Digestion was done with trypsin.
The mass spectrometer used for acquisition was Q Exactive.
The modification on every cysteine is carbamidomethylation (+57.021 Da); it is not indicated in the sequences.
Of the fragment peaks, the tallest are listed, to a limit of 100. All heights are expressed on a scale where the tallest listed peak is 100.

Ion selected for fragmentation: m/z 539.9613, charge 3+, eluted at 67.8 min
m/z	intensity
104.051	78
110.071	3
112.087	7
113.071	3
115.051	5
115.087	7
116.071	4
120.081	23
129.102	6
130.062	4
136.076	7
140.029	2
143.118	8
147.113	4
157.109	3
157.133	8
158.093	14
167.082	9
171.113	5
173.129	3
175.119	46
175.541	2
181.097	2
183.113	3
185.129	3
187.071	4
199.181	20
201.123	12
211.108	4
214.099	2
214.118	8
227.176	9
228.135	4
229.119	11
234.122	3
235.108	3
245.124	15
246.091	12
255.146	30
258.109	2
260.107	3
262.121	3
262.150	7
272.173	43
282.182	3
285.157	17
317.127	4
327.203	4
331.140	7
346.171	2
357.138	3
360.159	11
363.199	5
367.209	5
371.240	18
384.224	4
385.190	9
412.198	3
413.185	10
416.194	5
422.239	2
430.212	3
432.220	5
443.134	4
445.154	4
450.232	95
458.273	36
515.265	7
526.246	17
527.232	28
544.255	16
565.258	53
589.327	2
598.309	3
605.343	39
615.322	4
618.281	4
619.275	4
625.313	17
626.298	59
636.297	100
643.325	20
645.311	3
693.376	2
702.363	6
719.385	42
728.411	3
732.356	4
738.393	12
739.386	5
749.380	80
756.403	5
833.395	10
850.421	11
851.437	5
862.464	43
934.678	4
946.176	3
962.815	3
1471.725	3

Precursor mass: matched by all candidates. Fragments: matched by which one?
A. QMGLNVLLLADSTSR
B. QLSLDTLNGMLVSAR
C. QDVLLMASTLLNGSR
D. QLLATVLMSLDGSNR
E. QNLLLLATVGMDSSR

Answer: A

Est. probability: 0.99
Peaks accounted for:
104.051	imm(M)
112.087	imm(R-NH3)
143.118	int(GL-CO)
157.109	y1-H2O
157.133	int(LA-CO)
158.093	y1-NH3
171.113	int(GL)
175.119	y1
185.129	int(LA)
187.071	int(AD)
199.181	int(LL-CO)
214.118	int(NV)
227.176	int(LL)
228.135	int(LN)
245.124	y2-NH3
260.107	b2
262.150	y2
285.157	int(GLN)
317.127	b3
327.203	int(LNV)
346.171	y3-NH3
363.199	y3
384.224	int(GLNV)
412.198	b4-H2O
413.185	b4-NH3
416.194	int(MGLN)
430.212	b4
432.220	y4-H2O
450.232	y4
526.246	b5-H2O
527.232	b5-NH3
544.255	b5
565.258	y5
618.281	y6-H2O
619.275	y6-NH3
625.313	b6-H2O
626.298	b6-NH3
636.297	y6
643.325	b6
728.411	a7
732.356	y7-NH3
738.393	b7-H2O
739.386	b7-NH3
749.380	y7
756.403	b7
862.464	y8